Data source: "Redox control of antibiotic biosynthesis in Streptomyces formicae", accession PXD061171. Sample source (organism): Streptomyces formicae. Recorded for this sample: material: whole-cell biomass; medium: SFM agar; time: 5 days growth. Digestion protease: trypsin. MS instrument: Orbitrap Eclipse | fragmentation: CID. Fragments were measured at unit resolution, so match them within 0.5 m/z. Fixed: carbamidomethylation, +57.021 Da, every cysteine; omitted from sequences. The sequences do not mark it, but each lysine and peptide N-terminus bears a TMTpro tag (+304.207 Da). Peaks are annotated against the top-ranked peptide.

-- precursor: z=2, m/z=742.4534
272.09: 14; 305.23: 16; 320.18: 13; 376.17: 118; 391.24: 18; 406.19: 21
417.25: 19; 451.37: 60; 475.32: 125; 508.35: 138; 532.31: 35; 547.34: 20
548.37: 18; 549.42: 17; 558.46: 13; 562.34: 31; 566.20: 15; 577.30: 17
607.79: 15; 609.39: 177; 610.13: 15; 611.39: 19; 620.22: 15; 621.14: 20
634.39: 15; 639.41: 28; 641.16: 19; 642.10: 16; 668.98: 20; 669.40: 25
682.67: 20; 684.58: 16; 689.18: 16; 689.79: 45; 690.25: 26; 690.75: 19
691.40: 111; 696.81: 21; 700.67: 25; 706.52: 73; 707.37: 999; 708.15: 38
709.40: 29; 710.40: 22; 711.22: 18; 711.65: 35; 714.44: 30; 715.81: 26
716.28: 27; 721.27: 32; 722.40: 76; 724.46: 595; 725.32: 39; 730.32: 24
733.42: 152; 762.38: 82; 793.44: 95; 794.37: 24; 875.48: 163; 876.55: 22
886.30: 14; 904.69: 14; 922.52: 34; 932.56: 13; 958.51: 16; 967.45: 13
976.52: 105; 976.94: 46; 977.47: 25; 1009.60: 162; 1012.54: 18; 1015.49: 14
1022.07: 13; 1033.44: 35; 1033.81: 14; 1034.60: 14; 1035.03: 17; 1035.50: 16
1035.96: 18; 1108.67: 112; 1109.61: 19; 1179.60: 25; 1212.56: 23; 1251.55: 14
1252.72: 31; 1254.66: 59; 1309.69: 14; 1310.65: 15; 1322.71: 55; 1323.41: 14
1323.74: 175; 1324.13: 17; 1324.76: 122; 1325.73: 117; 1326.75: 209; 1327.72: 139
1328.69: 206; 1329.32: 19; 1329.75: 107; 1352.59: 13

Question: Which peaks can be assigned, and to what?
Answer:
* 451.37 = y1 +K
* 508.35 = y2 +G
* 609.39 = y3 +T
* 722.40 = y4 +L
* 793.44 = y5 +A
* 922.52 = y6 +E
* 1009.60 = y7 +S
* 1108.67 = y8 +V
* 376.17 = b1 +A
* 475.32 = b2 +V
* 562.34 = b3 +S
* 691.40 = b4 +E
* 762.38 = b5 +A
* 875.48 = b6 +L
* 976.52 = b7 +T
* 1033.44 = b8 +G
* 733.42 = precursor-H2O++
* 794.37 = y5 isotope
* 876.55 = b6 isotope
* 1109.61 = y8 isotope

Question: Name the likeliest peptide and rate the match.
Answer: AVSEALTGK - confident, 99%